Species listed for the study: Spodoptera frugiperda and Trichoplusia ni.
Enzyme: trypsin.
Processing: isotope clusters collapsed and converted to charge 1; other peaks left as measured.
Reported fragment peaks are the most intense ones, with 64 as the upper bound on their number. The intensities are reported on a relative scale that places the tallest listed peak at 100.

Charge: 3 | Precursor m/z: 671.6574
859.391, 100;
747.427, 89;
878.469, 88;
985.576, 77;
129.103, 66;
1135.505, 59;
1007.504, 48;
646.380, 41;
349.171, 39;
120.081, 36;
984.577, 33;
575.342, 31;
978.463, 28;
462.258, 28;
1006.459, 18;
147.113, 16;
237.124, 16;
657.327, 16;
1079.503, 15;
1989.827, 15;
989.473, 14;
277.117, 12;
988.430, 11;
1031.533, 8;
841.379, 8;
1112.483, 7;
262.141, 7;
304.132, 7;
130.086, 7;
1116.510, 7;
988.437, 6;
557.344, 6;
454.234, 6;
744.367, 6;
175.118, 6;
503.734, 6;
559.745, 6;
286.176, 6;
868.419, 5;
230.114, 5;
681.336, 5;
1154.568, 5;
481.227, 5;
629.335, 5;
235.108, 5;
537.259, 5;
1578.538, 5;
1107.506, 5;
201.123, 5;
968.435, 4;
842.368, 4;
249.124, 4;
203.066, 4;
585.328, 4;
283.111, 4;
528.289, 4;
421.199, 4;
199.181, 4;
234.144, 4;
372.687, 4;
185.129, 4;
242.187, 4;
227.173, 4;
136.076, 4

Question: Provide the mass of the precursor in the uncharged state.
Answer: 2011.950 Da, where the mass equals 3 times (m/z − 1.00728).

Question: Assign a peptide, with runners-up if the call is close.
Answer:
* RKNEESDFEMTALLSDK, probability 99%

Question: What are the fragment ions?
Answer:
- immonium F, 120.081
- y1-H2O+, 129.103
- y1-NH3+, 130.086
- y1+, 147.113
- int. AL, 185.129
- int. LS, 201.123
- int. SD, 203.066
- int. FE-CO, 249.124
- y2+, 262.141
- int. FE, 277.117
- int. TAL, 286.176
- int. MTA, 304.132
- y3+, 349.171
- b6++, 372.687
- b7-H2O++, 421.199
- y4+, 462.258
- b8++, 503.734
- b4+, 528.289
- b9-NH3++, 559.745
- y5+, 575.342
- a5+, 629.335
- y6+, 646.380
- b5+, 657.327
- b6+, 744.367
- y7+, 747.427
- b7-H2O+, 841.379
- b7-NH3+, 842.368
- b7+, 859.391
- y8+, 878.469
- a8+, 978.463
- b8-H2O+, 988.437
- b8+, 1006.459
- y9+, 1007.504
- a9+, 1107.506
- b9+, 1135.505
- y10+, 1154.568

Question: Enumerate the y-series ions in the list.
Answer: y1, y2, y3, y4, y5, y6, y7, y8, y9 and y10.

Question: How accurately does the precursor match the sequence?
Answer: A theoretical m/z of 671.6580 puts the error at -0.8 ppm.

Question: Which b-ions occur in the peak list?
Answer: b4, b5, b6, b7, b8 and b9.